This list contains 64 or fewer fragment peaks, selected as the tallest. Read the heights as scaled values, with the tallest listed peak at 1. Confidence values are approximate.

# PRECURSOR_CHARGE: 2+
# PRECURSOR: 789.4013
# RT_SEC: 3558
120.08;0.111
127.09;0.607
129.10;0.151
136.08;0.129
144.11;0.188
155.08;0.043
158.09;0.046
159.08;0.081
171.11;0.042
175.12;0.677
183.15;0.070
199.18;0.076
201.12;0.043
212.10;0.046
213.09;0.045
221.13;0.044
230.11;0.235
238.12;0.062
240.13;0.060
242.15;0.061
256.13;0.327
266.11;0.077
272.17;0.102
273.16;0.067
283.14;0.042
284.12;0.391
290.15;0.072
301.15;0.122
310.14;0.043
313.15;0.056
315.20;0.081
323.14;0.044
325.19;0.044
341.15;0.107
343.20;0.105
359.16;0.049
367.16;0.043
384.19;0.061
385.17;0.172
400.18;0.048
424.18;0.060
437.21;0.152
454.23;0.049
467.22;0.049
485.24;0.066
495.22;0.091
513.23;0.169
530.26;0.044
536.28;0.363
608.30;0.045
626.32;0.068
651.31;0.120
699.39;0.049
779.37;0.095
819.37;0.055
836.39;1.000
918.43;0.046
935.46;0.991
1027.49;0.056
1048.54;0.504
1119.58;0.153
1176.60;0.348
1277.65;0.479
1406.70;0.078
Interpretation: (+43.01)-KETGAIVGQDVFDR [0.60]; K(+43.01)ETGAIVGQDVFDR [0.25]
The fragments leave the site open.
Species: Salpingoeca rosetta
Neutral mass: 1576.788 Da
Annotated peaks, assuming the first: 120.08: imm(F); 144.11: a1; 158.09: y1-NH3; 159.08: internal-TG; 175.12: y1; 212.10: internal-TGA-H2O; 230.11: internal-TGA; 242.15: internal-GAI; 273.16: a2; 283.14: b2-H2O; 284.12: b2-NH3; 290.15: y2; 301.15: b2; 343.20: internal-TGAI; 359.16: internal-ETGA; 384.19: b3-H2O; 385.17: b3-NH3; 400.18: internal-VGQD; 437.21: y3; 513.23: b5-NH3; 530.26: b5; 536.28: y4; 626.32: b6-NH3; 651.31: y5; 779.37: y6; 819.37: y7-NH3; 836.39: y7; 918.43: y8-NH3; 935.46: y8; 1048.54: y9; 1119.58: y10; 1176.60: y11; 1277.65: y12; 1406.70: y13

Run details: Protein digestion was performed with trypsin.